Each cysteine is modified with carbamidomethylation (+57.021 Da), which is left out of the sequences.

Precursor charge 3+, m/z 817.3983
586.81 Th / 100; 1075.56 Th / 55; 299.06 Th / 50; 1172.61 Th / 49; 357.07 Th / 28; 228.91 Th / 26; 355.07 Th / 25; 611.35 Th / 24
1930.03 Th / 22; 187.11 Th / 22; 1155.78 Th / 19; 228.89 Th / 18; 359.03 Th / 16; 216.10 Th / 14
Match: SVVDFM[Oxidation]QGNVGQPPYGFPEPLR
Estimated confidence: 60%
Labelled peaks:
586.81 Th / 100 <y10(2+)>; 1075.56 Th / 55 <y9>; 299.06 Th / 50 <unknown>; 1172.61 Th / 49 <y10>; 357.07 Th / 28 <unknown>; 228.91 Th / 26 <unknown>; 355.07 Th / 25 <unknown>; 611.35 Th / 24 <y5>
1930.03 Th / 22 <unknown>; 187.11 Th / 22 <b2>; 1155.78 Th / 19 <unknown>; 228.89 Th / 18 <unknown>; 359.03 Th / 16 <unknown>; 216.10 Th / 14 <unknown>

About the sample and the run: The sample is from Caenorhabditis elegans. Experimental condition: material: whole animals, neuronal proteins labelled by TurboID; genotype: pan-neuronal pkc-1(A160E) gain of function; pan-neuronal TurboID; time: young adult; extract: streptavidin-enriched proteins, total peptides. Enzymatic digestion was performed using trypsin. Acquisition: HCD on Q Exactive HF.